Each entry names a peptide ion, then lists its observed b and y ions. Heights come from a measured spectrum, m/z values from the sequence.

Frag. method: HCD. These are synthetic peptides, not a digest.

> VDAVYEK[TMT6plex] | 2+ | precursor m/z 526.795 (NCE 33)
215.10 34 b2
286.14 71 b3
376.28 29 y1
385.21 6 b4
505.32 41 y2
668.38 100 y3
767.45 13 y4
838.49 7 y5
953.51 3 y6

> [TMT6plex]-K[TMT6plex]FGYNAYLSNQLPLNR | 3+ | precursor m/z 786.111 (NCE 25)
499.30 100 y4
570.33 50 b6^2+
651.87 100 b7^2+
708.41 100 b8^2+
872.97 50 b11^2+
929.52 100 b12^2+
941.52 50 y8

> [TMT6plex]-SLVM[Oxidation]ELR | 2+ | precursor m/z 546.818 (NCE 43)
175.12 68 y1
288.20 100 y2
317.20 32 b1
417.25 6 y3
430.29 50 b2
529.35 48 b3
676.39 4 b4
805.43 3 b5

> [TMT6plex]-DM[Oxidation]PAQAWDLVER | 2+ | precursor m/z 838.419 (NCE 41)
175.12 73 y1
304.16 10 y2
345.20 100 b1
403.23 8 y3
492.23 13 b2
516.31 95 y4
631.34 8 y5
660.32 5 b4
788.38 5 b5
817.42 8 y6
859.42 6 b6
888.46 11 y7
1016.52 5 y8
1087.55 5 y9
1160.52 3 b8
1184.61 29 y10